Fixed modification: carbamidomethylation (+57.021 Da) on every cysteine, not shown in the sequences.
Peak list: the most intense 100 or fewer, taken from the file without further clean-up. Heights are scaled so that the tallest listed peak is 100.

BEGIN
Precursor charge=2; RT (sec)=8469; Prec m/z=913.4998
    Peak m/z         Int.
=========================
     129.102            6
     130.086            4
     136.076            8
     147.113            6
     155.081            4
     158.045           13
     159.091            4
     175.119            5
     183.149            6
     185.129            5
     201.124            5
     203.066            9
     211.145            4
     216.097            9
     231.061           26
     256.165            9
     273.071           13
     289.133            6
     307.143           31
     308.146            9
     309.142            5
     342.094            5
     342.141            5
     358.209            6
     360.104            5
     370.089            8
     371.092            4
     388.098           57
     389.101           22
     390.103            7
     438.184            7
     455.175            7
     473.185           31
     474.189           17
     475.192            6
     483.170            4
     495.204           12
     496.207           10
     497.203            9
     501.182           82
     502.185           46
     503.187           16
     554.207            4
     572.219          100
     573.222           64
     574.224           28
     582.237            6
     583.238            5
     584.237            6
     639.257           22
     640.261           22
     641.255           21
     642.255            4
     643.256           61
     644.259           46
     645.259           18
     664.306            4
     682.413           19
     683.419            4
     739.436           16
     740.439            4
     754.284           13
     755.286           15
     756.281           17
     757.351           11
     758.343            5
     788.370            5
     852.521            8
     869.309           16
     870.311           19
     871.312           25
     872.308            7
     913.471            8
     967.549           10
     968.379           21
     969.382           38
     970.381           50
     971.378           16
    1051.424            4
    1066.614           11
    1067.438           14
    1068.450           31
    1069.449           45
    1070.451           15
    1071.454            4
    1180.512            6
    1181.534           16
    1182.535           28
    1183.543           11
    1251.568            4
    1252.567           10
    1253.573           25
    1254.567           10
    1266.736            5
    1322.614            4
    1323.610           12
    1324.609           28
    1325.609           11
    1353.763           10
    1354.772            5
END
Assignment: NTSGLSSLVDLGPPLVEK (confidence 0.90)
Modified residues: none
Calculated monoisotopic mass: 1824.9833 Da
Precursor mass error: +1.0 ppm
Share of listed intensity explained: 8%
Cleavages seen: 9 of 17
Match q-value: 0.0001
Assignments:
129.102	y1-H2O
130.086	y1-NH3
147.113	y1
216.097	b2
342.141	b4-H2O
682.413	y6
683.419	y6 isotope
739.436	y7
740.439	y7 isotope
852.521	y8
967.549	y9
1066.614	y10
1266.736	y12
1353.763	y13
1354.772	y13 isotope

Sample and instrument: Species sampled: Mus musculus. Sample details: genotype: wild type. Proteolysis: trypsin. Recorded with HCD fragmentation (instrument: Q Exactive Plus).